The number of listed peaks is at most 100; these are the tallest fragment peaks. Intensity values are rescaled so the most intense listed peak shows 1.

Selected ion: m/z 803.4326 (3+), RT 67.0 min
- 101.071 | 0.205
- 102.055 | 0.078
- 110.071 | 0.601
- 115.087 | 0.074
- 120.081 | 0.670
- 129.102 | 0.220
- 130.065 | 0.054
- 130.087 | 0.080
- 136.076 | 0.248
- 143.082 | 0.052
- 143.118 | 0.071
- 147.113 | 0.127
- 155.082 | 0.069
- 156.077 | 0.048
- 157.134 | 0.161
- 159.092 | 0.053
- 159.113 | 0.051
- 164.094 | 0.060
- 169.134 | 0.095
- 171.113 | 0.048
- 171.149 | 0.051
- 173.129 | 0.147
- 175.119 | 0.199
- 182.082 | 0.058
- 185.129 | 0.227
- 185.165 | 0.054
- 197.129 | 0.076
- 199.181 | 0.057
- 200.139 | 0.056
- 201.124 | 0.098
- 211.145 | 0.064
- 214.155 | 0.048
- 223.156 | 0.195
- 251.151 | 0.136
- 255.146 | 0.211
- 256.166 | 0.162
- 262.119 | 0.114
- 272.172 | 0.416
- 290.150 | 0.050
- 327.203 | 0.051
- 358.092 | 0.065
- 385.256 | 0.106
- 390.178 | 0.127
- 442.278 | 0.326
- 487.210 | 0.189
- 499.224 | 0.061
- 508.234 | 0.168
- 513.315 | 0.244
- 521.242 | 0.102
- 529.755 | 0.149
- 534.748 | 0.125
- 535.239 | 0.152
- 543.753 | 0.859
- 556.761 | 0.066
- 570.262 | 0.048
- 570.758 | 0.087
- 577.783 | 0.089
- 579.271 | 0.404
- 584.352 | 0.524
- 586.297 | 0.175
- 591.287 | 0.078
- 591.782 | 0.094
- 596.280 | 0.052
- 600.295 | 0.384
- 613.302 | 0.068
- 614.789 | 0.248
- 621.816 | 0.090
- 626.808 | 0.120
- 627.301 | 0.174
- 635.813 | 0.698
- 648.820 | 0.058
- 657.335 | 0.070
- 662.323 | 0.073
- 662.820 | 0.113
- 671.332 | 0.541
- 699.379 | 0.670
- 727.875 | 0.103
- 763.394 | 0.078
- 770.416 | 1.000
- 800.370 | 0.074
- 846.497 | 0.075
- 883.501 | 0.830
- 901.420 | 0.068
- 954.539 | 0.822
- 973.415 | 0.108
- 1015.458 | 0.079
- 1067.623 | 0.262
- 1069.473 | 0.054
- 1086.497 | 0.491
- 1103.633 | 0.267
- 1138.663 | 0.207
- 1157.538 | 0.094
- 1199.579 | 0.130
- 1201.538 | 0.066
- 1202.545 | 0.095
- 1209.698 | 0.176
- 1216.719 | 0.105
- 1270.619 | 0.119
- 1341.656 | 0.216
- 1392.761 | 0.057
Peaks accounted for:
101.071	Q immonium
110.071	H immonium
115.087	int. AA-CO
136.076	Y immonium
143.082	int. AA
143.118	int. GL-CO
157.134	int. AL-CO
171.113	int. GL
173.129	a2
175.119	y1
185.129	int. AL
201.124	b2
211.145	int. LP
255.146	y2-NH3
256.166	int. ALA
272.172	y2
327.203	int. ALAA
385.256	y3
442.278	y4
499.224	b9-H2O 2+
508.234	b9 2+
513.315	y5
534.748	b10-H2O 2+
535.239	b10-NH3 2+
543.753	b10 2+
584.352	y6
591.287	b11-H2O 2+
591.782	b11-NH3 2+
600.295	b11 2+
626.808	b12-H2O 2+
627.301	b12-NH3 2+
635.813	b12 2+
662.323	b13-H2O 2+
662.820	b13-NH3 2+
671.332	b13 2+
699.379	y7
727.875	b14 2+
763.394	b15 2+
770.416	y8
800.370	b7
883.501	y9
901.420	b8
954.539	y10
1015.458	b9
1067.623	y11
1069.473	b10-NH3
1086.497	b10
1138.663	y12
1199.579	b11
1209.698	y13
1270.619	b12
1341.656	b13
Possible peptides:
* LSGQHNYTNALAALALADAAGLPR, probability 99%
Molecular formula: C105H170N32O33
Calculated monoisotopic mass: 2407.2608 Da
Precursor mass error: +6.3 ppm
Share of listed intensity explained: 71%
Cleavages seen: 18 of 23

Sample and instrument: Peptides were generated by digestion with trypsin. Dissociation method: HCD.